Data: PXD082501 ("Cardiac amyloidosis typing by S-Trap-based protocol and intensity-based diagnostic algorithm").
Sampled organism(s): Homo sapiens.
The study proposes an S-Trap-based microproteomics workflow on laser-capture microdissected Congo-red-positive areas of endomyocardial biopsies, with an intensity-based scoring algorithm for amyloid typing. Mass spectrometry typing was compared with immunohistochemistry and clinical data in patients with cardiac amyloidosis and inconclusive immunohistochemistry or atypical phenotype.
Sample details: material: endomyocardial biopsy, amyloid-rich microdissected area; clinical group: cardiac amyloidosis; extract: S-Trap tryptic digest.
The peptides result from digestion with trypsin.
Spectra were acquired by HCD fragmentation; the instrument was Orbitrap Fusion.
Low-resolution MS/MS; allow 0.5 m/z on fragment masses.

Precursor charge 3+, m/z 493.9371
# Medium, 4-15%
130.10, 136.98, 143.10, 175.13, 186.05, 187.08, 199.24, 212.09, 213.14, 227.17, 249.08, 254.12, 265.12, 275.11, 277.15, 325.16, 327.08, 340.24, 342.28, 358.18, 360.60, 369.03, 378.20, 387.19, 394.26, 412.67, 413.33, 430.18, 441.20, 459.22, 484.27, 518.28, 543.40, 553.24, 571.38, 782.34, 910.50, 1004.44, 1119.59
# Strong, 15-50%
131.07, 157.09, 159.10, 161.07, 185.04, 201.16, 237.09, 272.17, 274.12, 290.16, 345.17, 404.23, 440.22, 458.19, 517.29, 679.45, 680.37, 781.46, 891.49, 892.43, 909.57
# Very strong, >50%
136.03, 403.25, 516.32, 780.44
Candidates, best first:
- LASADIETYLLEK[+14.0157] - 85%
Elemental formula: C67H110N14O23
Calculated mass: 1478.7868 Da
Matched intensity: 63%
Precursor neutral mass: 1478.789 Da
Peak labels:
y(4): 516.32
Y immonium: 136.03
y(6): 780.44
y(3): 403.25
y(5): 679.45
b(5): 458.19
y(2): 290.16
a(2): 157.09
y(6) M+1: 781.46
y(1): 161.07
b(2): 185.04
y(4) M+1: 517.29
y(7): 909.57
b(3): 272.17
b(5)-H2O: 440.22
y(3) M+1: 404.23
y(1)-H2O: 143.10
y(7) M+1: 910.50
b(3)-H2O: 254.12
b(5) M+1: 459.22
b(6)-H2O: 553.24
b(6): 571.38
a(5): 430.18
b(6)-H2O²⁺: 277.15
b(4)-H2O: 325.16
y(9)-H2O: 1119.59
y(5)²⁺: 340.24
b(5)-H2O M+1: 441.20